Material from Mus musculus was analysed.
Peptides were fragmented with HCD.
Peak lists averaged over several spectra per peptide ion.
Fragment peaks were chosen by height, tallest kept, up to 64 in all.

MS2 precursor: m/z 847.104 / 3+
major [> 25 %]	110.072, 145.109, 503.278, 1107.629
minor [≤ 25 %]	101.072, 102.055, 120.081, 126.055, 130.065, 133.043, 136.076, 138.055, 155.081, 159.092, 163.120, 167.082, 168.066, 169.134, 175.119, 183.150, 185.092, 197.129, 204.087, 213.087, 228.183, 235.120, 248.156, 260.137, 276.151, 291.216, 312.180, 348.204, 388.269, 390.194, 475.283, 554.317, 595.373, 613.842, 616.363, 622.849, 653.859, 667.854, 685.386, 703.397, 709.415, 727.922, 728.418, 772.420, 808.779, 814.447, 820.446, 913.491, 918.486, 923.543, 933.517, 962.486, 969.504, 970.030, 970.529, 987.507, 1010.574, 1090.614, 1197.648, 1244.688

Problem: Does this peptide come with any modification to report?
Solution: Affirmative: an iTRAQ 4-plex tag on the N-terminus and phosphorylation on S8.

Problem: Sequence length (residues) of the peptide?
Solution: Residues: 21.

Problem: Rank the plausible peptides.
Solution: [iTRAQ4plex]-MNILSSQS[Phospho]PLHPSTLNAVIHR (fairly high); alternatively [iTRAQ4plex]-MNILSS[Phospho]QSPLHPSTLNAVIHR (very low)
The peaks do not settle the modification site.

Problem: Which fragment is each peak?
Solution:
immonium Q	101.072
immonium H	110.072
whole tag	145.109
internal-PS-H2O	167.082
y1+	175.119
internal-PS	185.092
internal-HP	235.120
a1+	248.156
b1+	276.151
y2+	312.180
internal-PLH	348.204
b2+	390.194
a3+	475.283
b3+	503.278
y10++	554.317
y5+	595.373
y11-H2O++	613.842
b4+	616.363
y11++	622.849
b11-H3PO4++	667.854
b5-H2O+	685.386
b5+	703.397
y6+	709.415
y13++	727.922
y13++ 13C	728.418
b6-H2O+	772.420
precursor-H3PO4+++	814.447
y17-H3PO4++	913.491
b7+	918.486
y8+	923.543
y17++	962.486
y18-H3PO4++	970.030
y18-H3PO4++ 13C	970.529
b8-H3PO4+	987.507
y9+	1010.574
y10-NH3+	1090.614
y10+	1107.629
b10-H3PO4+	1197.648
y11+	1244.688

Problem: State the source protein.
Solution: Growth factor receptor-bound protein 10 (Grb10, Q60760), residues 496 to 516.

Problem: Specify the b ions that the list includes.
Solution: b1, b2, b3, b4, b5 and b7.

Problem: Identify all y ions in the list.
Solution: y1, y2, y5, y6, y8, y9, y10, y11, y13 and y17.